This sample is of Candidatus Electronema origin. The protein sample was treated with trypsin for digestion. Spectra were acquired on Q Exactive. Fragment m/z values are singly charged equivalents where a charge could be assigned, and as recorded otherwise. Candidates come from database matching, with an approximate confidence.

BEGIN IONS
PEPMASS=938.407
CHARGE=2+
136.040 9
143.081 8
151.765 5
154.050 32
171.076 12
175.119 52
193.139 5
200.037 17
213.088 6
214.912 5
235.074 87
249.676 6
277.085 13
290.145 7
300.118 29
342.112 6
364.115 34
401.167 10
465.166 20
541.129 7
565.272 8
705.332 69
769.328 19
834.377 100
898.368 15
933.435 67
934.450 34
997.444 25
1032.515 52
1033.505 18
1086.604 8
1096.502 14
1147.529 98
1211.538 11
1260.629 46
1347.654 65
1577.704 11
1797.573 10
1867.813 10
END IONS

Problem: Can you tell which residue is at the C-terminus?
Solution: Arginine, R.

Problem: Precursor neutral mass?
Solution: 1874.799 Da, from (m/z − 1.00728) × 2.

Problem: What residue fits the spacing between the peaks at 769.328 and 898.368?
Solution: The two peaks differ by 129.040; this matches glutamate (E), residue mass 129.043.

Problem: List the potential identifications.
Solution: SM(+15.99)ETSLDVVEGM(+15.99)QFDR, confident

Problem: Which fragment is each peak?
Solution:
y7-CH4SO: 834.377
y10-CH4SO: 1147.529
b2: 235.074
y6-CH4SO: 705.332
y8-CH4SO: 933.435
y12-CH4SO: 1347.654
y1: 175.119
y9-CH4SO: 1032.515
b3: 364.115
b3-CH4SO: 300.118
y8: 997.444
b4: 465.166
y6: 769.328
y7: 898.368
y9: 1096.502
b2-CH4SO: 171.076
y10: 1211.538
b4-CH4SO: 401.167
y4: 565.272
y2: 290.145

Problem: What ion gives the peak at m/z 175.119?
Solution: The ion at m/z 175.119 is y1, corresponding to the last residue (R), charge 1+.